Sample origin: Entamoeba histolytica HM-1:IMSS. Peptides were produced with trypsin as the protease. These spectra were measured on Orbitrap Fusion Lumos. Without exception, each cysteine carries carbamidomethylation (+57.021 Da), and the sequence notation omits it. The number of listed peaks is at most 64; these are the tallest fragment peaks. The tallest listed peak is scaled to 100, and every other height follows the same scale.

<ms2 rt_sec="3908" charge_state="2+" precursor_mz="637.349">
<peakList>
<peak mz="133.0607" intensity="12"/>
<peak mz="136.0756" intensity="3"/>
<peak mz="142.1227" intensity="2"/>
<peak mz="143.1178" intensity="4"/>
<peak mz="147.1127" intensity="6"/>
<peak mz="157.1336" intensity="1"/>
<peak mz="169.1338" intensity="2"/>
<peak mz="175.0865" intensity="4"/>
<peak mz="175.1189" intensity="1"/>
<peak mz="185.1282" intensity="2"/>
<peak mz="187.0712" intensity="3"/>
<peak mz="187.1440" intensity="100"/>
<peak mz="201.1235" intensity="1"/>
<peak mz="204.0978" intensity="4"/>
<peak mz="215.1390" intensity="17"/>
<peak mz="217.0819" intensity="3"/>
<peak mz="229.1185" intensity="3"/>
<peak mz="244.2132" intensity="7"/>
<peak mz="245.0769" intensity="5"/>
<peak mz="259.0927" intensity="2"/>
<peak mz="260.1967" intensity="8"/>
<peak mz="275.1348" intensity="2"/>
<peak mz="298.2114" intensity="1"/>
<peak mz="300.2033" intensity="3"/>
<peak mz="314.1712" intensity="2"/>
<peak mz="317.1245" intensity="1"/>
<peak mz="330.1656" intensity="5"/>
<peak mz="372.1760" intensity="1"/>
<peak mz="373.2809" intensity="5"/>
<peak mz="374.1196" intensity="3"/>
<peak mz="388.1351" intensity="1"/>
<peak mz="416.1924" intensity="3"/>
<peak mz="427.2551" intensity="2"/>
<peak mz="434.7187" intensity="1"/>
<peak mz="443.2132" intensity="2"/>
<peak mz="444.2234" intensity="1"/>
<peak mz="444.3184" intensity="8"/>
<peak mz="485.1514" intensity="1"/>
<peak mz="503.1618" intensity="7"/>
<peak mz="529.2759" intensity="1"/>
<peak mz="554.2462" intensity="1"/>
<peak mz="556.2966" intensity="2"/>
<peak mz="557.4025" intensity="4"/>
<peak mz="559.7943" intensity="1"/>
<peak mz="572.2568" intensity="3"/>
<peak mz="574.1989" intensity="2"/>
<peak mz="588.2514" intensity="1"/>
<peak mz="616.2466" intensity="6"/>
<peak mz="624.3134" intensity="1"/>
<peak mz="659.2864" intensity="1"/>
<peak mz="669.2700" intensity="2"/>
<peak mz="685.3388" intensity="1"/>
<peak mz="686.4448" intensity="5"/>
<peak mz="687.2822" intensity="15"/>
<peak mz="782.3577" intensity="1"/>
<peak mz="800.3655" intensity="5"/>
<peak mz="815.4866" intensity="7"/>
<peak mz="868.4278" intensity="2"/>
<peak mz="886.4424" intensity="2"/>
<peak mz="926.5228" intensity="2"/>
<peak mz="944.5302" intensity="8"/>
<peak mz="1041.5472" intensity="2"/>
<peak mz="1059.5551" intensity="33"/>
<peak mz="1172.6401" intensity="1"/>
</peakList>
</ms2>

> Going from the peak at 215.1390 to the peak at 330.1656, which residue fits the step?
gap=115.0266; residue=aspartate (D); residue mass=115.0269

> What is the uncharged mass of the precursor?
The m/z less the proton mass (1.00728), all multiplied by 2, is 1272.683 Da.

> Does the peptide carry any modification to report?
No, none to report.

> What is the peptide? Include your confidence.
TLDEEEIAILK
Reliability: 99%

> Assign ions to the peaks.
147.1127 (y1); 260.1967 (y2); 373.2809 (y3); 444.3184 (y4); 557.4025 (y5); 686.4448 (y6); 815.4866 (y7); 944.5302 (y8); 1059.5551 (y9); 1172.6401 (y10); 215.1390 (b2); 330.1656 (b3); 588.2514 (b5); 926.5228 (y8-H2O); 1041.5472 (y9-H2O); 187.1440 (a2); 157.1336 (internal IA-CO); 185.1282 (internal IA); 201.1235 (internal LD-CO); 217.0819 (internal DE-CO); 229.1185 (internal LD); 245.0769 (internal DE); 259.0927 (internal EE); 298.2114 (internal IAI); 314.1712 (internal EIA); 372.1760 (internal EEI); 374.1196 (internal DEE); 388.1351 (internal EEE); 427.2551 (internal EIAI); 443.2132 (internal EEIA); 503.1618 (internal DEEE)

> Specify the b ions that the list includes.
b2, b3 and b5.

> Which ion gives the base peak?
The annotation at m/z 187.1440 is a2, which stands for the first 2 residues (TL), charge 1+, minus CO.